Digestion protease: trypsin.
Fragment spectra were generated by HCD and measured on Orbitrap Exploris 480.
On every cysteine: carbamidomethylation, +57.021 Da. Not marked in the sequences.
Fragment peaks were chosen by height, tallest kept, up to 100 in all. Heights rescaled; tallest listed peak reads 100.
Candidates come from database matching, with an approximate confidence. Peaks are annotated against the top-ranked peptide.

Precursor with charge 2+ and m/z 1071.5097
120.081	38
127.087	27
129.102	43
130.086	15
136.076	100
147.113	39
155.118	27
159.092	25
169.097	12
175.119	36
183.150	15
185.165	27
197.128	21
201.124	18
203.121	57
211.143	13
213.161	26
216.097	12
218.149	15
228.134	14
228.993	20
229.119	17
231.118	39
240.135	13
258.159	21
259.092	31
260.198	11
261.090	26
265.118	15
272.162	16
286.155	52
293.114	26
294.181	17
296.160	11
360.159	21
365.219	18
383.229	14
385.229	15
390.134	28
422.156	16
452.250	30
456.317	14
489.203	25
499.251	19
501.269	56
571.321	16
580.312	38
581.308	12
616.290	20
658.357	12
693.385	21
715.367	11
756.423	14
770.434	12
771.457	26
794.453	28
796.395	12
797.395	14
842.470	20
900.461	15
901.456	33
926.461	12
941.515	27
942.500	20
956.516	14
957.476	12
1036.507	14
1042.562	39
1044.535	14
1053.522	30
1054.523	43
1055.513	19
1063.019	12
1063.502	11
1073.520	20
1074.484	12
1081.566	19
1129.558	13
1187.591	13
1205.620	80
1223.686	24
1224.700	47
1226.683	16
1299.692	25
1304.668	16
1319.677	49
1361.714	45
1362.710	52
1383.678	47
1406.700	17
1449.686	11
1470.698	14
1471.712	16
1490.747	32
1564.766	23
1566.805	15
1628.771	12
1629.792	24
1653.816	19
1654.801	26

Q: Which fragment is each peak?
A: 136.08 = immonium Y; 1205.62 = y10; 203.12 = a2; 1362.71 = y12 isotope; 1361.71 = y12; 129.10 = y1-H2O; 147.11 = y1; 1042.56 = y9; 231.12 = b2; 580.31 = y5; 120.08 = immonium F; 1490.75 = y13; 452.25 = y4; 794.45 = y7; 390.13 = int MEE; 941.52 = y8; 489.20 = b4; 360.16 = b3; 693.39 = y6; 1653.82 = y14; 365.22 = y3; 294.18 = y2; 422.16 = int EEY; 130.09 = y1-NH3

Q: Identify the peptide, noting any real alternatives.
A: VMEEYEGVYTFTIQSAFK - firm, 99%
Likely co-fragmented peptide: LVSTLGTSPGGVFETFM[Oxidation]NLR (2+, m/z 1071.55): 175.12 = y1; 213.16 = b2; 797.40 = y6; 1383.68 = y12; 1470.70 = y13; 1628.77 = y15